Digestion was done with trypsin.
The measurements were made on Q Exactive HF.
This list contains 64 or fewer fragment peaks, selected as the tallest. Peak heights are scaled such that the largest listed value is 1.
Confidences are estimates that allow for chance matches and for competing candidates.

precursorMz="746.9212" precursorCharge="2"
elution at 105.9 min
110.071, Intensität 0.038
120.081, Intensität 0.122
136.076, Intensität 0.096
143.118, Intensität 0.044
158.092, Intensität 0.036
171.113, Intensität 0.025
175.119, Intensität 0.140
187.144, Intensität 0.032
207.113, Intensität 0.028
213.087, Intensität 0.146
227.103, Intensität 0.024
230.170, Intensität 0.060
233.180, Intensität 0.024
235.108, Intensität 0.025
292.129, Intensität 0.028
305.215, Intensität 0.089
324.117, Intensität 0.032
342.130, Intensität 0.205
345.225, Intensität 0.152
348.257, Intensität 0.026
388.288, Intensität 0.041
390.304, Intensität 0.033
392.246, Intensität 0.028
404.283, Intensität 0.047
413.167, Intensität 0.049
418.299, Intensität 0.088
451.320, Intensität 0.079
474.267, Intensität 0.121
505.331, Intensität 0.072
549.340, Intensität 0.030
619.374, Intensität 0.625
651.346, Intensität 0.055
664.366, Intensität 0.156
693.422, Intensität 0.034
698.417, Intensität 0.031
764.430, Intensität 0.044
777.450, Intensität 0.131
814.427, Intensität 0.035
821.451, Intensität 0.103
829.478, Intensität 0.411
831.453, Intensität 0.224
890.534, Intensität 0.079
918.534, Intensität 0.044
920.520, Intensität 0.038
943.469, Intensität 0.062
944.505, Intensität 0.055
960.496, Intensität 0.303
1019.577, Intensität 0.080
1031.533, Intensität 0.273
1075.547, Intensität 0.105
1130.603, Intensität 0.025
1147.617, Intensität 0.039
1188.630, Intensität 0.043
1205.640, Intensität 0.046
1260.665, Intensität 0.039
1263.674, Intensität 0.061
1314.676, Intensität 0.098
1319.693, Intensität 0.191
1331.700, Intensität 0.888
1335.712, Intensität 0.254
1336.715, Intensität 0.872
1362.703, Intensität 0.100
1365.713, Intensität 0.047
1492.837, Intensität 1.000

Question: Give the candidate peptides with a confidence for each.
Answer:
#1 [TMTpro]-LMDLLEEGLR, confident, 99%

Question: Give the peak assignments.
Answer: y1 +R (175.119) | y3 +GL (345.225) | y4 +E (474.267) | y7 +LLE (829.478) | y8 +D (944.505) | y9 +M (1075.547) | b1 +[TMTpro]-L (418.299) | b2 +M (549.340) | b3 +D (664.366) | b4 +L (777.450) | b5 +L (890.534) | b6 +E (1019.577) | b8 +EG (1205.640) | y1-NH3 (158.092) | b7-H2O (1130.603) | a1 (390.304) | parent (1492.837) | whole tag (305.215)